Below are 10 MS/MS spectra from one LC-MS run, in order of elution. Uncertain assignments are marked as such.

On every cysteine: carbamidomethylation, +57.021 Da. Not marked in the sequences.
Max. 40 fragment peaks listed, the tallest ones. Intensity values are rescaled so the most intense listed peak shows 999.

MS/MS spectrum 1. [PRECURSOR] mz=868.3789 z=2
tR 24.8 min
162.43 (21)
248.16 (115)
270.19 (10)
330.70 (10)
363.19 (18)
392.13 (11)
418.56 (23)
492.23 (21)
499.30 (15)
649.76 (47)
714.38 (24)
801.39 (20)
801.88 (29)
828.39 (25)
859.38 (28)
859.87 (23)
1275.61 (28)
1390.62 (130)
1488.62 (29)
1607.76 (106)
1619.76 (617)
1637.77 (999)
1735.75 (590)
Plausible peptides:
  RLTQQSSS[Phospho]FEEDTK	45%
  RLTQQSS[Phospho]SFEEDTK	40%
  RLTQQS[Phospho]SSFEEDTK	5%
Localization is not certain.
Precursor neutral mass: 1734.743 Da
Fragment matches under the best match:
y2 248.16
b2 270.19
y3 363.19
y4 492.23
b4 499.30
b6 714.38
prec-H2O²⁺ 859.38
prec-NH3²⁺ 859.87
b11-H3PO4 1275.61
b12-H3PO4 1390.62
prec 1735.75

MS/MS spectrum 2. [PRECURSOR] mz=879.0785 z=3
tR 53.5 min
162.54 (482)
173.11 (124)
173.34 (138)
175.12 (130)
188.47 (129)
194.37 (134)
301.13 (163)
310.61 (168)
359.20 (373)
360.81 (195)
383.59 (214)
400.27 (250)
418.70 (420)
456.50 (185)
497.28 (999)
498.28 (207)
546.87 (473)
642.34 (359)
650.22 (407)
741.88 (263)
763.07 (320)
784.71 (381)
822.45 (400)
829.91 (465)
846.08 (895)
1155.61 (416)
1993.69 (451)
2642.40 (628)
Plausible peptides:
  RKPDPLDIGYQQAQQQNES[Phospho]PSR	90%
Precursor neutral mass: 2634.214 Da
Fragment matches:
y1 175.12
y3 359.20
b4 497.28
b11²⁺ 642.34
b13²⁺ 741.88
b7 822.45
b10 1155.61

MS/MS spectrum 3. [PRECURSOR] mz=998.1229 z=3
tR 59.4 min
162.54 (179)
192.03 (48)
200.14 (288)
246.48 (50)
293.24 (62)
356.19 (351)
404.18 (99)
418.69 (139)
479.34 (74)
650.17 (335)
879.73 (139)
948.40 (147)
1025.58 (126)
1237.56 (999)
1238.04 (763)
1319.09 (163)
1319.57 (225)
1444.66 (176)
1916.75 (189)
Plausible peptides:
  NLQYPDDSDDEKKPAQISGPGGFEGGDR	60%
  none of these	40%
Precursor neutral mass: 2991.347 Da
Fragment matches:
a2 200.14
b3 356.19
y4 404.18
y25³⁺ 879.73
y24²⁺ 1237.56
y25²⁺ 1319.09
y15 1444.66

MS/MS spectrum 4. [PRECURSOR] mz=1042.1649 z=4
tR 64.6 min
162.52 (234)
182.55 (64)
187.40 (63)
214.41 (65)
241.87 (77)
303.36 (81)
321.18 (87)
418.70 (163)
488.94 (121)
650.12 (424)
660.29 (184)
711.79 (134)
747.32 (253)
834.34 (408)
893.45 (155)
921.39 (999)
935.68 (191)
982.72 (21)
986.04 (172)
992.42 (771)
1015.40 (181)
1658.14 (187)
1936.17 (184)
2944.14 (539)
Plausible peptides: unidentified
Precursor neutral mass: 4164.630 Da

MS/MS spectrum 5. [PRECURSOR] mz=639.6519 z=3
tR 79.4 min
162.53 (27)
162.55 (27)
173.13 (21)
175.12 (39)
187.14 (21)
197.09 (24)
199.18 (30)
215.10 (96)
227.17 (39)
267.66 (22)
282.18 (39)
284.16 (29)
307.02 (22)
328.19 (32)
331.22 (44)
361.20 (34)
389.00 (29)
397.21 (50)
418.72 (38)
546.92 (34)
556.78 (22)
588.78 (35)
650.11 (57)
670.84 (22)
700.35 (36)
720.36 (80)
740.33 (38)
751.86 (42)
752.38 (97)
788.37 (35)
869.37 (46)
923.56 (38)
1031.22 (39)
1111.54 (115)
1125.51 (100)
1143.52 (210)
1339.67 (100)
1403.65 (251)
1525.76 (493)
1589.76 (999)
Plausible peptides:
  [Acetyl]-ATLSVVEPQEM[Oxidation]EVDRR	90%
Precursor neutral mass: 1915.934 Da
Fragment matches:
y1 175.12
b2-H2O 197.09
b2 215.10
b3 328.19
y2 331.22
b4-H2O 397.21
y12²⁺ 751.86
y9-CH4SO 1111.54
y11 1403.65
y13-CH4SO 1525.76
y13 1589.76

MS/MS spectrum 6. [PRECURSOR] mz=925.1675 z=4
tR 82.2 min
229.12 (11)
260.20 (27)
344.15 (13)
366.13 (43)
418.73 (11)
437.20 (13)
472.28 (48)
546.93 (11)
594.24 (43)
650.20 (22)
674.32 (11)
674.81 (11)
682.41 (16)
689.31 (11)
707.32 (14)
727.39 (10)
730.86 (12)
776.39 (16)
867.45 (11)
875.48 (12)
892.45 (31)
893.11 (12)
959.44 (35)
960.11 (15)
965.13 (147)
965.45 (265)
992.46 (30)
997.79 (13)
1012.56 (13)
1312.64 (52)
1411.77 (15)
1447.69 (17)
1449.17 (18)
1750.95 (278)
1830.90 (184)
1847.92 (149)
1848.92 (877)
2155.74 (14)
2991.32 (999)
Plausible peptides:
  YSDVEIPPSATGYSYAEDSDSGARS[Phospho]PLKHSFQR	15%
  YSDVEIPPSATGYSY[Phospho]AEDSDSGARSPLKHSFQR	10%
  YSDVEIPPSATGY[Phospho]SYAEDSDSGARSPLKHSFQR	10%
  YSDVEIPPSATGYS[Phospho]YAEDSDSGARSPLKHSFQR	5%
  none of these	60%
Localization is not certain.
Precursor neutral mass: 3696.641 Da
Fragment matches under the best match:
DVE internal 344.15
b3 366.13
b5 594.24
b6-H2O 689.31
b6 707.32
y27³⁺ 997.79
y8 1012.56
y27 2991.32

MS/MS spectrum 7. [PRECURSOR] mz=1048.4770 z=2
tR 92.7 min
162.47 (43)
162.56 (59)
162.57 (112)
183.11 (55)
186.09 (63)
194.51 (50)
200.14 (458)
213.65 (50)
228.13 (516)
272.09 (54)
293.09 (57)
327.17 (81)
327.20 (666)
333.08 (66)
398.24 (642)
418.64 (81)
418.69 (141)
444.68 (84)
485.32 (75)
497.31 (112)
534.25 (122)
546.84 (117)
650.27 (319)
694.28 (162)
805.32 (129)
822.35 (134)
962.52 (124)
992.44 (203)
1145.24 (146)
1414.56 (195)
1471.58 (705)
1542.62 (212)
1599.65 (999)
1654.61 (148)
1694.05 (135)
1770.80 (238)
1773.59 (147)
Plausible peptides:
  NIVAVGAGFCDGLQCGDNTK	99%
Precursor neutral mass: 2094.939 Da
Fragment matches:
GAG internal 186.09
a2 200.14
b2 228.13
b3 327.20
CDG internal 333.08
b4 398.24
b5 497.31
y5 534.25
y6 694.28
y7-NH3 805.32
y7 822.35
y9 992.44
y12 1414.56
y13 1471.58
y14 1542.62
y15 1599.65

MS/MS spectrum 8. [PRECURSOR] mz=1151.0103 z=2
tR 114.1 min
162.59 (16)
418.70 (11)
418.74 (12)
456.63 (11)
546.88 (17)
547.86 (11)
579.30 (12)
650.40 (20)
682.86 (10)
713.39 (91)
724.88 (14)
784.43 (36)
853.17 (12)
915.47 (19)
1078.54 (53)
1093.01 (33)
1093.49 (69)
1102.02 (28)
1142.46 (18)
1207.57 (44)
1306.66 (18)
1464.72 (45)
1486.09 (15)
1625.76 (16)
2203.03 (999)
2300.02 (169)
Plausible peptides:
  KAYS[Phospho]FCGTVEYMAPEVVNR	80%
  KAY[Phospho]SFCGTVEYMAPEVVNR	10%
Localization is not certain.
Precursor neutral mass: 2300.006 Da
Fragment matches under the best match:
b5-H3PO4 579.30
y6 713.39
y7 784.43
y8 915.47
y9 1078.54
prec-H3PO4²⁺ 1102.02
y10 1207.57
y11 1306.66
y13 1464.72

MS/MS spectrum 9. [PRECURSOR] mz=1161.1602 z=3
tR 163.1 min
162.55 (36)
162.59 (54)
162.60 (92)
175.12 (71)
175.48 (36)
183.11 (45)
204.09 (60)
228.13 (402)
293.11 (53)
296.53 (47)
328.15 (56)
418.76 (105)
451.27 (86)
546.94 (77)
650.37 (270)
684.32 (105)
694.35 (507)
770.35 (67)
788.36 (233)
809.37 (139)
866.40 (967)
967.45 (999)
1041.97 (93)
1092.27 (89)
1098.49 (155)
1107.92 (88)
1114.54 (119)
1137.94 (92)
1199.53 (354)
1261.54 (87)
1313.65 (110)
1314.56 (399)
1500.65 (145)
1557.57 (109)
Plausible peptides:
  LNVPETMTEVLDVS[Phospho]DEEGEDTMTGDGGEYLR	70%
  LNVPET[Phospho]MTEVLDVSDEEGEDTMTGDGGEYLR	10%
  LNVPETMT[Phospho]EVLDVSDEEGEDTMTGDGGEYLR	10%
Localization is not certain.
Precursor neutral mass: 3480.459 Da
Fragment matches under the best match:
y1 175.12
b2 228.13
EY internal 293.11
PET internal 328.15
y3 451.27
y6 694.35
y7 809.37
y8 866.40
y9 967.45
y10 1098.49
b10 1114.54
y11 1199.53
y12 1314.56

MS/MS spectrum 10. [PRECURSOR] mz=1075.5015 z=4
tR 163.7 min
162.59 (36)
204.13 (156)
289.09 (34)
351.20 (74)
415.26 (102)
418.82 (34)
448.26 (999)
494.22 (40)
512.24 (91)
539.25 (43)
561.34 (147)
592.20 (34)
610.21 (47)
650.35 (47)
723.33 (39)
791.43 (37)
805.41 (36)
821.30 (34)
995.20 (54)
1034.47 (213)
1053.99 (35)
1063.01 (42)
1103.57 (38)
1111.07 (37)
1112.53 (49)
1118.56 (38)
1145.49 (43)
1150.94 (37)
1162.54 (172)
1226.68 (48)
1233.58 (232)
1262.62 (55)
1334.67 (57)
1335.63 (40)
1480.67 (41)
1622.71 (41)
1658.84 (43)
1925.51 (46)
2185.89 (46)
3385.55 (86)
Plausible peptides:
  TT[Phospho]PTEPNPPKLPTPNAVCQVIGMYDYTAQNDDELPFGK	65%
  T[Phospho]TPTEPNPPKLPTPNAVCQVIGMYDYTAQNDDELPFGK	10%
  TTPT[Phospho]EPNPPKLPTPNAVCQVIGMYDYTAQNDDELPFGK	10%
Localization is not certain.
Precursor neutral mass: 4297.977 Da
Fragment matches under the best match:
y2 204.13
CQ internal 289.09
y3 351.20
y4 448.26
b5-H3PO4 512.24
PTEPN internal 539.25
y5 561.34
b5-H2O 592.20
b5 610.21
b7-H3PO4 723.33
y7 805.41
b7 821.30
y9 1034.47
b19-NH3²⁺ 1053.99
y10 1162.54
y11 1233.58
b23²⁺ 1262.62
b12-H2O 1335.63
y13-NH3 1480.67

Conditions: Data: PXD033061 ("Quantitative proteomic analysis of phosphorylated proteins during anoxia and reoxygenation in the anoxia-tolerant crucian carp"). The analysed material came from Carassius carassius. enzyme=trypsin. Measured on Q Exactive.